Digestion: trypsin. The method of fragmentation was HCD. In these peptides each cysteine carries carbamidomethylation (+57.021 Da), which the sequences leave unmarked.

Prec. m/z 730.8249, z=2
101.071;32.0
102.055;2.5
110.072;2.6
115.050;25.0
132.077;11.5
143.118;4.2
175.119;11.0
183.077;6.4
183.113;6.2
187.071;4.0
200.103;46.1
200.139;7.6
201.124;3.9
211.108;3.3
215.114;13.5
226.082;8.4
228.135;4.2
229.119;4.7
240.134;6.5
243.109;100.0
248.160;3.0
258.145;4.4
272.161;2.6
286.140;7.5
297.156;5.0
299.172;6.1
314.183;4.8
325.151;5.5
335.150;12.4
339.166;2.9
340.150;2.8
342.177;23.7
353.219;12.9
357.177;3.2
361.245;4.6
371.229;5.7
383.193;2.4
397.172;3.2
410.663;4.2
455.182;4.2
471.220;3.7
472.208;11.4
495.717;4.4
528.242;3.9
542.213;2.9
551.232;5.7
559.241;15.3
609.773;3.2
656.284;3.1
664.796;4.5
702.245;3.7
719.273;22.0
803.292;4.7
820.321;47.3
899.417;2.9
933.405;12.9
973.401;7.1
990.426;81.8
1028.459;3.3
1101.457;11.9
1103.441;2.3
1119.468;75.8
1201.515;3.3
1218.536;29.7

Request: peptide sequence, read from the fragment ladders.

The precursor has m/z 730.8249 and charge 2+, which gives a neutral mass of 1459.635 Da.

The y ions, taken from the C-terminus, build up from water plus a proton (19.018):
y1 175.119: +156.101 = R
y2 335.150: +160.031 = C(+57.02)
y3 472.208: +137.058 = H
y4 559.241: +87.033 = S
y5 719.273: +160.032 = C(+57.02)
y6 820.321: +101.048 = T
y7 933.405: +113.084 = L/I
y8 990.426: +57.021 = G
y9 1119.468: +129.042 = E
y10 1218.536: +99.068 = V
From the end of the y ladder to the whole peptide (MH+): 242.11 = perhaps N + Q (order unknown)

b ions read from the N-terminal end; the starting point is a proton (1.007):
b(n) 115.050: +114.043 = a gap consistent with N, or G + G
b(n) 243.109: +128.059 = Q
b(n) 342.177: +99.068 = V
b(n) 471.220: +129.043 = E
b(n) 528.242: +57.022 = G

Combined: [gap 114.043]QVEGLTCSHCR. These steps give only the mass of each gap. Each L may be isoleucine.

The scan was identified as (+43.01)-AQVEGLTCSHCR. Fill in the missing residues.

(+43.01)-A accounts for the 114.043 gap (calc. 114.043).
Total: 1459.630 Da calculated, 1459.635 Da from the precursor.

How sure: almost certain, 99%
Annotated peaks: 101.071 is imm Q, 102.055 is imm E, 110.072 is imm H, 115.050 is b1+, 175.119 is y1+, 187.071 is int. EG, 200.139 is int. QV-CO, 201.124 is int. VE-CO, 211.108 is int. VE-H2O, 215.114 is a2+, 226.082 is b2-NH3+, 228.135 is int. QV, 229.119 is int. VE, 243.109 is b2+, 272.161 is int. GLT, 286.140 is int. VEG, 314.183 is a3+, 325.151 is b3-NH3+, 335.150 is y2+, 339.166 is int. QVE-H2O, 342.177 is b3+, 357.177 is int. QVE, 410.663 is y6++, 455.182 is y3-NH3+, 471.220 is b4+, 472.208 is y3+, 495.717 is y8++, 528.242 is b5+, 542.213 is y4-NH3+, 551.232 is y9-H2O++, 559.241 is y4+, 609.773 is y10++, 664.796 is y11-H2O++, 702.245 is y5-NH3+, 719.273 is y5+, 803.292 is y6-NH3+, 820.321 is y6+, 933.405 is y7+, 973.401 is y8-NH3+, 990.426 is y8+, 1101.457 is y9-H2O+, 1119.468 is y9+, 1201.515 is y10-NH3+, 1218.536 is y10+